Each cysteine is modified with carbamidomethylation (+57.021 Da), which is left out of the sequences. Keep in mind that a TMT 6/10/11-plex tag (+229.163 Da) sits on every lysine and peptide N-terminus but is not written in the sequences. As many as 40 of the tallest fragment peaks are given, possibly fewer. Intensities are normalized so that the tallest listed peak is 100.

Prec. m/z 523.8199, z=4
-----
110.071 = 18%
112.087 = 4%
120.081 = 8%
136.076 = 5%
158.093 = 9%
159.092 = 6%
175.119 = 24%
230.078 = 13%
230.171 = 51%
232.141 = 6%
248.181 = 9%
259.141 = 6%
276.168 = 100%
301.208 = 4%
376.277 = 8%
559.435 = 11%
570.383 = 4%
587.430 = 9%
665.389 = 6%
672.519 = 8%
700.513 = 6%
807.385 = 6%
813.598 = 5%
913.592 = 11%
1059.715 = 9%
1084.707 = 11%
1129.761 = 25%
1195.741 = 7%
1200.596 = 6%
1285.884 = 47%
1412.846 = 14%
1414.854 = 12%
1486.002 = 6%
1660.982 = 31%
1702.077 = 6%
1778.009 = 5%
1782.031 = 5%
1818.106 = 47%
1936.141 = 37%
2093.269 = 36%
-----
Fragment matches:
175.12 → y1 +R
276.17 → y2 +T
807.39 → y7
587.43 → b1 +K
700.51 → b2 +I
813.60 → b3 +L
1285.88 → b5 +KD
1486.00 → b7 +LS
1702.08 → b9 +SE
158.09 → y1-NH3
259.14 → y2-NH3
559.44 → a1
672.52 → a2
112.09 → imm(R-NH3)
230.17 → cleaved tag
Plausible peptides:
1) KILKDLSSEDTR: 0.99
Theoretical neutral mass: 2091.2508 Da
Precursor error: -0.1 ppm
Bonds covered: 8 of 11
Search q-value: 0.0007
Neutral mass: 2091.250 Da
Order not shown by the fragments: K4-D5, L6-S7, S8-E9

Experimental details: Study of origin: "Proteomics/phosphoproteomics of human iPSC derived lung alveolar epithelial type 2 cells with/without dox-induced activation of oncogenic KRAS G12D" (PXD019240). Taxon: Homo sapiens. Experimental condition: strain: iPSC line with NKX2-1 GFP and SFTPC tdTomato reporters; material: iPSC-derived alveolar epithelial type 2 cells; genotype: doxycycline-inducible KRAS G12D in AAVS1; extract: whole proteome; tmt mix: doxycycline vs vehicle. Enzyme: trypsin. Instrument of acquisition: Q Exactive HF-X. Where isotope peaks gave a fragment's charge, it was converted to its singly charged m/z.